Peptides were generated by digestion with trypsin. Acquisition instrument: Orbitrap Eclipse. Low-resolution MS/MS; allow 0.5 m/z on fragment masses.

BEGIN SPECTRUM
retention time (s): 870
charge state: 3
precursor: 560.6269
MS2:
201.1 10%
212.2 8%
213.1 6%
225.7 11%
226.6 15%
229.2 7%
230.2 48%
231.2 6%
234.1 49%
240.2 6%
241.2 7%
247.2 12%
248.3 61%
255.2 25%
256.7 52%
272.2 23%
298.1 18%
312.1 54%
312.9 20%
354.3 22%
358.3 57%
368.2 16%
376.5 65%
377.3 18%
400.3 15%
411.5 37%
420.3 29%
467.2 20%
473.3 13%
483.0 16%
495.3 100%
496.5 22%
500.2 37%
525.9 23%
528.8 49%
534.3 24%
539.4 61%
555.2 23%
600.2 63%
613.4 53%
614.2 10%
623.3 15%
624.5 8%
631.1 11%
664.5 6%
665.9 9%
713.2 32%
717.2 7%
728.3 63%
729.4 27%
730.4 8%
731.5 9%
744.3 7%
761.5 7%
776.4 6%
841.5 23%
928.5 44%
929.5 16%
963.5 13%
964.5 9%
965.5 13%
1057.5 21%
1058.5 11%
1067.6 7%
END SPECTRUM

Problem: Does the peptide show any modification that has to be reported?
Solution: Yes, it has a TMT 6/10/11-plex tag on the N-terminus.

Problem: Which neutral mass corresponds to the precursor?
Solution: 1678.859 Da, calculated as (m/z − 1.00728) × 3.

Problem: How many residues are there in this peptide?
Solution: A total of 12 residues.

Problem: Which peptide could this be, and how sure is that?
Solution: (+229.16)-QHQESLDINNPR 0.99

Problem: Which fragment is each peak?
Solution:
m/z 248.3: b2++
m/z 255.2: y2-NH3
m/z 272.2: y2
m/z 312.1: b3++
m/z 358.3: b1
m/z 368.2: y3-H2O
m/z 420.3: b5++
m/z 495.3: b2
m/z 496.5: b2 13C
m/z 500.2: y4
m/z 534.3: b7++
m/z 613.4: y5
m/z 614.2: y5 13C
m/z 623.3: b3
m/z 728.3: y6
m/z 729.4: y6 13C
m/z 744.3: b11-H2O++
m/z 841.5: y7
m/z 928.5: y8
m/z 929.5: y8 13C
m/z 1057.5: y9
m/z 1058.5: y9 13C
m/z 1067.6: b7

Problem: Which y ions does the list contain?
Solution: y2, y4, y5, y6, y7, y8 and y9.

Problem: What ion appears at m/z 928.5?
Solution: The peak at m/z 928.5 is the ion y8, which here means the last 8 residues (SLDINNPR), charge 1+.